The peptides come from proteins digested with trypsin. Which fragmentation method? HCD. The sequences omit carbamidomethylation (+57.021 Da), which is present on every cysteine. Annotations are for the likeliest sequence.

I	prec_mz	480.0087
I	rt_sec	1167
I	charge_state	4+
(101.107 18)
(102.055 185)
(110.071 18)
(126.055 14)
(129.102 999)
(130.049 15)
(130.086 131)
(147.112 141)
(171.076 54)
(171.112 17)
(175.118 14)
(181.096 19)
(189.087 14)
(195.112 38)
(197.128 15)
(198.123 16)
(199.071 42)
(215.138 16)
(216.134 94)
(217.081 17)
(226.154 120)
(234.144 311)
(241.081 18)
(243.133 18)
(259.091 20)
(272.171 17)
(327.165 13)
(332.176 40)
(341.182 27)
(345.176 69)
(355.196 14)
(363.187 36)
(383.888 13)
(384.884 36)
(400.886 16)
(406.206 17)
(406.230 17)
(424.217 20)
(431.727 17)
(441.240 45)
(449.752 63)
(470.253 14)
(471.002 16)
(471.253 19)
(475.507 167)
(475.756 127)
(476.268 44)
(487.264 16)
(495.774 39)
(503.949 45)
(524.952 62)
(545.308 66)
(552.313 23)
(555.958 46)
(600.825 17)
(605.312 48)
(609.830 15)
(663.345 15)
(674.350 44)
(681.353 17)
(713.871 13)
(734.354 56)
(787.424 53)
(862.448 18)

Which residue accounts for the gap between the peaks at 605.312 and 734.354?
Measured gap 129.042 versus residue mass 129.043: a match to glutamate (E).

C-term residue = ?
Lysine, written K.

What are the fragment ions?
m/z 147.112: y1+
m/z 234.144: y2+
m/z 363.187: y3+
m/z 476.268: y4+
m/z 605.312: y5+
m/z 734.354: y6+
m/z 862.448: y7+
m/z 431.727: y7++
m/z 495.774: y8++
m/z 545.308: y9++
m/z 609.830: y10++
m/z 674.350: y11++
m/z 524.952: y13+++
m/z 217.081: b2+
m/z 345.176: b3+
m/z 129.102: y1-H2O+
m/z 130.086: y1-NH3+
m/z 216.134: y2-H2O+
m/z 487.264: y8-NH3++
m/z 600.825: y10-H2O++
m/z 199.071: b2-H2O+
m/z 327.165: b3-H2O+
m/z 424.217: b4-H2O+
m/z 552.313: b5-H2O+
m/z 681.353: b6-H2O+
m/z 341.182: b6-H2O++
m/z 102.055: a1+
m/z 189.087: a2+
m/z 475.507: p-H2O++++
m/z 475.756: p-NH3++++
m/z 215.138: internal-EL-CO
m/z 226.154: internal-KP
m/z 241.081: internal-EE-H2O
m/z 243.133: internal-EL
m/z 259.091: internal-EE
m/z 355.196: internal-PKE
m/z 101.107: imm K

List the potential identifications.
ESKPKEEVKKEELESK
ID confidence: 0.99

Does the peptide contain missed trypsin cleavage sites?
Yes: after K5, K9 and K10 (3 in all).

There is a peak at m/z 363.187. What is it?
For m/z 363.187, the assignment is y3+: the last 3 residues (ESK), charge 1+.